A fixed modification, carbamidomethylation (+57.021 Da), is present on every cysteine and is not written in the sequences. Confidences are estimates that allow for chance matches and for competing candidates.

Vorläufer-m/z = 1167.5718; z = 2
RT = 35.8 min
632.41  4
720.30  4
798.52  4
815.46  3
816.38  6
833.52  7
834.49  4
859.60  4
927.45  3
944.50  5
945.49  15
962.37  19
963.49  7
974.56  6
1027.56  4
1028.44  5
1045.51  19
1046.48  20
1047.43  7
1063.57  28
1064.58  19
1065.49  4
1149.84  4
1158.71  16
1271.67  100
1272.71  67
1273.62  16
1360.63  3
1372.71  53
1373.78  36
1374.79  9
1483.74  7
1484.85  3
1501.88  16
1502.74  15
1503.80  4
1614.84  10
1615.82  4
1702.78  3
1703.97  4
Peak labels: 632.41 y6, 859.60 y8, 974.56 y9, 1271.67 y12, 1372.71 y13, 1501.88 y14, 1614.84 y15, 720.30 b6, 833.52 b7, 962.37 b8, 1063.57 b9, 1360.63 b12, 1702.78 b15, 1027.56 y10-H2O, 1483.74 y14-H2O, 815.46 b7-H2O, 816.38 b7-NH3, 944.50 b8-H2O, 945.49 b8-NH3, 1046.48 b9-NH3, 1045.51 b9-H2O or y10, 1158.71 p-H2O(2+), 834.49 b7 isotope, 963.49 b8 isotope, 1047.43 b9-NH3 isotope, 1064.58 b9 isotope, 1272.71 y12 isotope, 1373.78 y13 isotope, 1484.85 y14-H2O isotope, 1502.74 y14 isotope, 1615.82 y15 isotope, 1703.97 b15 isotope
Best match: SNLEEFLETPEADNLSLDVAK, highly likely, 90%
PTMs: none | Calculated mass: 2333.1275 Da | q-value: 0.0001 | Protein: PTS glucose transporter subunit IIA (B2M23_10370, A0AAC9W2Q2) | Organism: Eubacterium limosum | Measured neutral mass: 2333.129 Da | Residues the ladder does not order: S1-F6, P10-A12, N14-L15, S16-K21

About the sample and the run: Sample origin: Eubacterium limosum. Conditions of this sample: strain: ATCC 8486; genome: CP019962.1; material: cells; treatment: gamma-butyrobetaine as growth substrate; dose: 50 mM; medium: defined anaerobic low salt medium. Proteins were proteolysed with trypsin. Measured on Orbitrap Fusion. Fragment tolerance: 0.5 m/z.